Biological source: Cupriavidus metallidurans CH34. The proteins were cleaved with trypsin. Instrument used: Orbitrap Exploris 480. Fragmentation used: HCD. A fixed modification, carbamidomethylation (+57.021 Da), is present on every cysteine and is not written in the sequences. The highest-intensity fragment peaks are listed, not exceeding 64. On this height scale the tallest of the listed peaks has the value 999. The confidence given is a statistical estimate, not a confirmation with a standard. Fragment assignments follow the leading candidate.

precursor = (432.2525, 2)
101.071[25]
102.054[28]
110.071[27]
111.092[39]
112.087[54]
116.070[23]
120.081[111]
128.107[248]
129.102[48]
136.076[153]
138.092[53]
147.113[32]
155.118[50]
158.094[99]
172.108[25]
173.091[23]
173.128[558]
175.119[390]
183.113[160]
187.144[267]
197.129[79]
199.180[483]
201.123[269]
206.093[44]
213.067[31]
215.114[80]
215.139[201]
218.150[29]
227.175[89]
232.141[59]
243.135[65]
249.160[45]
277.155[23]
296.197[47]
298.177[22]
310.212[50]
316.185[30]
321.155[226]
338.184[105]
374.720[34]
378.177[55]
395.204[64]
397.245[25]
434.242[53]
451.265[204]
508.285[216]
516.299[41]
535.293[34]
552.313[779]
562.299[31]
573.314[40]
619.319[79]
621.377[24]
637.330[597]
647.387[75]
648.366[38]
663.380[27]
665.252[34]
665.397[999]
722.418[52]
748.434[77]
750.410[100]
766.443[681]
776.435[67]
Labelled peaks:
E immonium	102.05
R-NH3 immonium	112.09
Y immonium	136.08
y(1)-NH3	158.09
y(1)	175.12
a(2)	199.18
y(2)-NH3	215.11
b(2)	227.18
y(2)	232.14
y(3)-NH3	378.18
y(3)	395.20
y(4)	508.29
y(5)-H2O	619.32
y(5)	637.33
y(6)	750.41
Ranked matches:
* LIELYGR (99%)
PTMs: none
Precursor mass error: -0.9 ppm
Intensity explained: 29%
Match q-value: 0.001
Source protein: tRNA-2-methylthio-N(6)-dimethylallyladenosine synthase (miaB, Q1LR87)
Protein's organism: Cupriavidus metallidurans